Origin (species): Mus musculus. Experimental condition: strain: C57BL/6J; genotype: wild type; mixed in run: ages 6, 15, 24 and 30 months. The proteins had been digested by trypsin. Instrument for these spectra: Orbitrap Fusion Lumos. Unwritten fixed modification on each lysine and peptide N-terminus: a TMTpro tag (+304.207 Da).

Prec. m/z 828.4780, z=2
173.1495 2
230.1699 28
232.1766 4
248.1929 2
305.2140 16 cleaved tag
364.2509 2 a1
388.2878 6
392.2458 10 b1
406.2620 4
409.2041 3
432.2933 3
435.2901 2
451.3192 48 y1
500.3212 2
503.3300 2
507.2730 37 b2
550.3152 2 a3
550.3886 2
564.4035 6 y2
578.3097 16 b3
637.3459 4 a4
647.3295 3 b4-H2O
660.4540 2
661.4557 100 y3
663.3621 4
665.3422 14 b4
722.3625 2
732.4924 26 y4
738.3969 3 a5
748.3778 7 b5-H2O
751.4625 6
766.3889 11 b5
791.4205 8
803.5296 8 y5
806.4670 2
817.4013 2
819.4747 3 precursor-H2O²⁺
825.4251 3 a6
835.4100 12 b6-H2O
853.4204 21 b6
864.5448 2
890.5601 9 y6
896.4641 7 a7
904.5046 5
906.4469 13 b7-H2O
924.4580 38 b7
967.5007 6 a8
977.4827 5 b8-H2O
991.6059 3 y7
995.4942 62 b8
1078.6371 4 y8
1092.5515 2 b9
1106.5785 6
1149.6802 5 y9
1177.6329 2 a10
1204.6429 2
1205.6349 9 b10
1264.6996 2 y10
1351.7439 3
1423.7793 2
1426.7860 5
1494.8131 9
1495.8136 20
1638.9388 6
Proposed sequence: SDASTSAAPLK
ID confidence: confident, 99%
Runners-up: none found
Mods: only the fixed ones | Formula: C59[13C]14H124N14[15N]4O24 | Monoisotopic mass: 1654.9387 Da | Error: +1.7 ppm | Backbone bonds with an ion: 10 of 10 | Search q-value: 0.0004 | Protein: Peroxisome assembly protein 26 (Pex26, Q8BGI5) | Protein positions: 3-13 | Neutral mass: 1654.941 Da